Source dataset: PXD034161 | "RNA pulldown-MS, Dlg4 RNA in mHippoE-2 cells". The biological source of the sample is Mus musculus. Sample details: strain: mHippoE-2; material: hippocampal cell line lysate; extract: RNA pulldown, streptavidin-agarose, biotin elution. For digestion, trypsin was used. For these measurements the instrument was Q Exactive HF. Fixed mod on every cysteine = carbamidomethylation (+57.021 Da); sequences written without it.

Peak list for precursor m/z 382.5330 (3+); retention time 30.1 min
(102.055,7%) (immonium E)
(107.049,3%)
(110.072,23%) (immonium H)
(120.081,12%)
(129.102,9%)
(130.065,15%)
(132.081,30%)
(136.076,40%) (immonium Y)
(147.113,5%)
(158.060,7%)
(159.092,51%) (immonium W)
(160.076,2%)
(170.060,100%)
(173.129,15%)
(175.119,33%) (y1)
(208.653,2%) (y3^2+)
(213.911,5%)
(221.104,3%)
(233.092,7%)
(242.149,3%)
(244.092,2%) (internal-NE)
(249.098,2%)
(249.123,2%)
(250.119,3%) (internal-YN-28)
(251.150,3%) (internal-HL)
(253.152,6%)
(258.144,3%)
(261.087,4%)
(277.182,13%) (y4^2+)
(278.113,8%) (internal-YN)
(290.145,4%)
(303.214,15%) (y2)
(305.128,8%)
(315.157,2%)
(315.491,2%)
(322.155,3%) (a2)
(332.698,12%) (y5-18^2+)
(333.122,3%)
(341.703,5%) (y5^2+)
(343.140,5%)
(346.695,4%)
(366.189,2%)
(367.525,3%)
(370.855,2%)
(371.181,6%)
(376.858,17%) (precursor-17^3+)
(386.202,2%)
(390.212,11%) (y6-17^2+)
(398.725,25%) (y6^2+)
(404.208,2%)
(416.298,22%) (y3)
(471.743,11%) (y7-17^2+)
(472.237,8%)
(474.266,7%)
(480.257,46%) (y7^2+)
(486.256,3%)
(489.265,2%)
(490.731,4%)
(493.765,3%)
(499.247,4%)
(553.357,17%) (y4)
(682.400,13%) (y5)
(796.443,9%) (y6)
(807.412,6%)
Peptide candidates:
1. WYNEHLKR	almost certain, 99%
Calculated monoisotopic mass: 1144.5778 Da | Precursor mass error: -0.5 ppm | Explained intensity: 56% | Bonds covered: 7 of 7 | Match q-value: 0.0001 | Source protein: Exosome complex exonuclease RRP44 (Dis3, Q9CSH3) | Location: 155-162